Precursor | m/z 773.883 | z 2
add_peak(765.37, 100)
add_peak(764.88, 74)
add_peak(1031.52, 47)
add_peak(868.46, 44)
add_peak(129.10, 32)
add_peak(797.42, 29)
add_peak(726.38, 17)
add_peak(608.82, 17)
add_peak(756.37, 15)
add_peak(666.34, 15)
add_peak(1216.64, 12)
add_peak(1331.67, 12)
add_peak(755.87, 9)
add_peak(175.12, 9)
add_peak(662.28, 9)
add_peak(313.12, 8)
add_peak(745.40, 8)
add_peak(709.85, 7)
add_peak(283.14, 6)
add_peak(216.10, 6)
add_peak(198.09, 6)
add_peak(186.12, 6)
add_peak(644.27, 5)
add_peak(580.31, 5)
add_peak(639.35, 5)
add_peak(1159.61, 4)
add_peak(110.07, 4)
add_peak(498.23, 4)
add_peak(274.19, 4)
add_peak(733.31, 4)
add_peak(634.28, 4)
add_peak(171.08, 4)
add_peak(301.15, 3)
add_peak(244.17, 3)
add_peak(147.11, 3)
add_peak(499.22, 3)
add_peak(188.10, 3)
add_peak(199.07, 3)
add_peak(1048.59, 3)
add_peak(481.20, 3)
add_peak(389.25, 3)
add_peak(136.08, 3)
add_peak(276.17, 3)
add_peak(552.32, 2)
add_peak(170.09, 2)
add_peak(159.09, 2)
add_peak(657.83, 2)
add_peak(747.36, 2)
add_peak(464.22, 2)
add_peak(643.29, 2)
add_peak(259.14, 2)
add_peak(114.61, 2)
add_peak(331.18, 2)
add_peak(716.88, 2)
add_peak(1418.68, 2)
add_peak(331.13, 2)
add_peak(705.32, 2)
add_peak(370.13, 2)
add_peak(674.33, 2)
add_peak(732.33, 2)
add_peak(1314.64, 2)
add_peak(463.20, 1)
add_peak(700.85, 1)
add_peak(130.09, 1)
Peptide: QSN[Deamidated]GKYAASSYLTR
Certainty: confident
PTMs: deamidation on N3; Molecular formula: C66H103N19O24; Matched intensity: 79%; Bonds covered: 13 of 13; Measured neutral mass: 1545.751 Da
Peak annotations:
add_peak(765.37, 100) [precursor-NH3 2+]
add_peak(764.88, 74) [precursor-H2O 2+]
add_peak(1031.52, 47) [y_9]
add_peak(868.46, 44) [y_8]
add_peak(129.10, 32) [?]
add_peak(797.42, 29) [y_7]
add_peak(726.38, 17) [y_6]
add_peak(608.82, 17) [y_11 2+]
add_peak(756.37, 15) [?]
add_peak(666.34, 15) [y_12 2+]
add_peak(1216.64, 12) [y_11]
add_peak(1331.67, 12) [y_12]
add_peak(755.87, 9) [?]
add_peak(175.12, 9) [y_1]
add_peak(662.28, 9) [b_6-NH3]
add_peak(313.12, 8) [b_3-H2O]
add_peak(745.40, 8) [?]
add_peak(709.85, 7) [y_13 2+]
add_peak(283.14, 6) [?]
add_peak(216.10, 6) [b_2]
add_peak(198.09, 6) [b_2-H2O]
add_peak(186.12, 6) [GK internal]
add_peak(644.27, 5) [?]
add_peak(580.31, 5) [y_10 2+]
add_peak(639.35, 5) [y_5]
add_peak(1159.61, 4) [y_10]
add_peak(110.07, 4) [?]
add_peak(498.23, 4) [b_10 2+]
add_peak(274.19, 4) [?]
add_peak(733.31, 4) [b_7-NH3]
add_peak(634.28, 4) [?]
add_peak(171.08, 4) [?]
add_peak(301.15, 3) [N[Deamidated]GK internal]
add_peak(244.17, 3) [?]
add_peak(147.11, 3) [?]
add_peak(499.22, 3) [b_5-NH3]
add_peak(188.10, 3) [a_2]
add_peak(199.07, 3) [b_2-NH3]
add_peak(1048.59, 3) [?]
add_peak(481.20, 3) [?]
add_peak(389.25, 3) [y_3]
add_peak(136.08, 3) [imm(Y)]
add_peak(276.17, 3) [y_2]
add_peak(552.32, 2) [y_4]
add_peak(170.09, 2) [?]
add_peak(159.09, 2) [?]
add_peak(657.83, 2) [y_12-NH3 2+]
add_peak(747.36, 2) [?]
add_peak(464.22, 2) [N[Deamidated]GKY internal]
add_peak(643.29, 2) [?]
add_peak(259.14, 2) [y_2-NH3]
add_peak(114.61, 2) [?]
add_peak(331.18, 2) [?]
add_peak(716.88, 2) [?]
add_peak(1418.68, 2) [?]
add_peak(331.13, 2) [b_3]
add_peak(705.32, 2) [?]
add_peak(370.13, 2) [b_4-H2O]
add_peak(674.33, 2) [?]
add_peak(732.33, 2) [b_7-H2O]
add_peak(1314.64, 2) [y_12-NH3]
add_peak(463.20, 1) [?]
add_peak(700.85, 1) [y_13-H2O 2+]
add_peak(130.09, 1) [?]

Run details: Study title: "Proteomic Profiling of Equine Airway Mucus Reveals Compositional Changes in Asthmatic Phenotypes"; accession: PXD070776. Taxon: Equus caballus. The sample: material: airway mucus from bronchoalveolar lavage fluid; extract: Alcian Blue precipitated mucus pellet, FASP tryptic digest. Proteins were subjected to digestion with trypsin. Acquisition details: instrument Q Exactive HF, fragmentation HCD.